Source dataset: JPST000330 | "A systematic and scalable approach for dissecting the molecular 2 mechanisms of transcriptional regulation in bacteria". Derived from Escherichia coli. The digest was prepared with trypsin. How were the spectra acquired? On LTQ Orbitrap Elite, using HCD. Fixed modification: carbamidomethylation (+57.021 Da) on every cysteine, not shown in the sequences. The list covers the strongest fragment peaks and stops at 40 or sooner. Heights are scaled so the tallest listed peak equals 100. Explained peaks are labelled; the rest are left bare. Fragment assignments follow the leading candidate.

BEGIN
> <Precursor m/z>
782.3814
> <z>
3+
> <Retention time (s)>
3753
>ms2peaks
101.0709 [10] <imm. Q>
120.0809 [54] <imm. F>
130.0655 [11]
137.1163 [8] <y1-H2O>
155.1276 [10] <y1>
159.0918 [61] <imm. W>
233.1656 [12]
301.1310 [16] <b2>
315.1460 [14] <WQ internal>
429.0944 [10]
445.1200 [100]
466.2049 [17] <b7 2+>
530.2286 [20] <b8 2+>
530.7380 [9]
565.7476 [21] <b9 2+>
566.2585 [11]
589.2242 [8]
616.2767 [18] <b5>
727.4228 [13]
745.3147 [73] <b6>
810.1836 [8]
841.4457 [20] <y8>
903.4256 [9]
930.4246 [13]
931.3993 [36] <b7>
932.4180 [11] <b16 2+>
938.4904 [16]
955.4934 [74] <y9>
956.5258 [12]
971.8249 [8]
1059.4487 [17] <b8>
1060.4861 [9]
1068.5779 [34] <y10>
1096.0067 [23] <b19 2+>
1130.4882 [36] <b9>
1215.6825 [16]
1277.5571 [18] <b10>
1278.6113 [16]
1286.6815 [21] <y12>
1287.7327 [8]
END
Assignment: HYSVEEWQAFINNSSADVLK[Label:13C(6)15N(2)]
Estimated confidence: firm
Modified residues: a heavy SILAC label on K20 | Formula: C99[13C]6H153N25[15N]2O34 | Monoisotopic mass: 2344.1215 Da | Precursor error: +0.4 ppm | Bonds covered: 11 of 19 | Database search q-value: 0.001 | Organism: Escherichia coli | Order taken from the database: H1-Y2, S3-E5, N13-A16, D17-L19